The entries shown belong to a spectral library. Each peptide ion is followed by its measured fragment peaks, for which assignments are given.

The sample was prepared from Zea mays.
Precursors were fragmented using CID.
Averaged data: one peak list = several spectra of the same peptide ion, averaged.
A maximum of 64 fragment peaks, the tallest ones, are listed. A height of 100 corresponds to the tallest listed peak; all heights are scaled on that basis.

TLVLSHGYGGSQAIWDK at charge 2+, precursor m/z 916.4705
m/z 215.139; intensity 43; label b2
m/z 231.107; intensity 32
m/z 285.157; intensity 18
m/z 314.197; intensity 22; label b3
m/z 349.185; intensity 24
m/z 415.255; intensity 31
m/z 448.214; intensity 68; label y3
m/z 514.308; intensity 30; label b5
m/z 515.325; intensity 26
m/z 532.208; intensity 28
m/z 535.342; intensity 23
m/z 545.800; intensity 40
m/z 561.300; intensity 98; label y4
m/z 563.279; intensity 20
m/z 563.309; intensity 23
m/z 571.283; intensity 28
m/z 588.362; intensity 24
m/z 601.326; intensity 24
m/z 605.367; intensity 23
m/z 611.231; intensity 30
m/z 624.383; intensity 17
m/z 632.325; intensity 23; label y5
m/z 633.349; intensity 43; label b6-H2O
m/z 634.369; intensity 26
m/z 635.363; intensity 26
m/z 647.349; intensity 29
m/z 651.376; intensity 35; label b6
m/z 659.799; intensity 40; label y12++
m/z 660.169; intensity 55
m/z 708.391; intensity 100; label b7
m/z 710.349; intensity 26
m/z 734.337; intensity 17
m/z 750.366; intensity 41
m/z 758.374; intensity 31
m/z 760.867; intensity 71
m/z 786.395; intensity 20
m/z 787.386; intensity 29
m/z 805.368; intensity 30
m/z 809.386; intensity 62; label y15++
m/z 809.896; intensity 74; label y15++ 13C
m/z 823.897; intensity 32
m/z 826.408; intensity 29
m/z 842.415; intensity 43
m/z 866.434; intensity 21
m/z 871.464; intensity 29; label b8
m/z 886.898; intensity 26
m/z 893.465; intensity 24
m/z 897.440; intensity 27
m/z 907.960; intensity 52; label p-NH3++
m/z 909.919; intensity 77
m/z 909.930; intensity 56
m/z 918.772; intensity 19
m/z 939.416; intensity 25
m/z 963.460; intensity 31
m/z 1001.991; intensity 49
m/z 1021.995; intensity 23
m/z 1087.568; intensity 34
m/z 1125.536; intensity 44
m/z 1182.578; intensity 24; label b12-H2O
m/z 1184.556; intensity 42
m/z 1185.575; intensity 30
m/z 1200.577; intensity 22; label b12
m/z 1384.702; intensity 31; label b14
m/z 1453.740; intensity 23
Confidence: 99%

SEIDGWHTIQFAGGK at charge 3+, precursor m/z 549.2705
m/z 189.082; intensity 4; label a2
m/z 217.077; intensity 9; label b2
m/z 261.155; intensity 7; label y3
m/z 332.186; intensity 10; label y4
m/z 470.749; intensity 8; label y9-H2O++
m/z 471.233; intensity 5; label y9-NH3++
m/z 477.242; intensity 9; label y13+++
m/z 479.249; intensity 9; label y5
m/z 479.753; intensity 15; label y9++
m/z 480.245; intensity 7; label int(HTIQ)
m/z 493.240; intensity 2
m/z 496.187; intensity 3; label int(DGWH)
m/z 537.902; intensity 3
m/z 543.260; intensity 6; label p-H2O+++
m/z 543.594; intensity 9; label p-NH3+++
m/z 571.319; intensity 10
m/z 581.271; intensity 3
m/z 592.295; intensity 6; label y11-H2O++
m/z 597.229; intensity 2
m/z 601.300; intensity 20; label y11++
m/z 607.314; intensity 7; label y6
m/z 609.275; intensity 7
m/z 610.266; intensity 8
m/z 623.295; intensity 2
m/z 625.279; intensity 5
m/z 649.808; intensity 11; label y12-H2O++
m/z 658.814; intensity 42; label y12++
m/z 659.313; intensity 43; label y12++ 13C
m/z 669.849; intensity 7
m/z 671.349; intensity 5
m/z 703.423; intensity 2
m/z 706.348; intensity 8; label y13-H2O++
m/z 706.854; intensity 12; label y13-NH3++
m/z 714.360; intensity 3
m/z 715.353; intensity 100; label y13++
m/z 716.849; intensity 8
m/z 720.394; intensity 14; label y7
m/z 724.340; intensity 8
m/z 736.357; intensity 7
m/z 756.878; intensity 21
m/z 762.367; intensity 7
m/z 771.375; intensity 6; label y14-NH3++
m/z 779.869; intensity 6; label y14++
m/z 780.372; intensity 8; label y14++ 13C
m/z 780.886; intensity 5; label y14++ 13C2
m/z 804.415; intensity 3; label y8-NH3
m/z 821.444; intensity 26; label y8
m/z 822.436; intensity 13; label y8 13C
m/z 838.380; intensity 5
m/z 910.414; intensity 2
m/z 940.468; intensity 2; label y9-H2O
m/z 953.450; intensity 3
m/z 958.489; intensity 9; label y9
m/z 985.447; intensity 3
m/z 1056.460; intensity 4
m/z 1113.502; intensity 9
m/z 1133.522; intensity 2
Confidence: 99%